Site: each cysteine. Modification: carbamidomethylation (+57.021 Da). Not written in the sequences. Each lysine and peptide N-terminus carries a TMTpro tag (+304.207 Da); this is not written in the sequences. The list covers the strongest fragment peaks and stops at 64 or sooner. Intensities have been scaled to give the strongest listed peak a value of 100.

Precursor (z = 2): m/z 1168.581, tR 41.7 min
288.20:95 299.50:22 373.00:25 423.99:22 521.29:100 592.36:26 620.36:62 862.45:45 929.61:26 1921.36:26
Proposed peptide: SEVPTPSMPEDVQTMDIR
P(correct): 60%
Other possibilities: -
Marked peaks: y2 (288.20), b2 (521.29), a3 (592.36), b3 (620.36), y7 (862.45)

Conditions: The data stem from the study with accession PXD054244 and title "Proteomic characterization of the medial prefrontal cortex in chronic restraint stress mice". The specimen is from Mus musculus. Sample conditions: material: medial prefrontal cortex. The protease here was trypsin. Spectra were acquired on Orbitrap Fusion Lumos.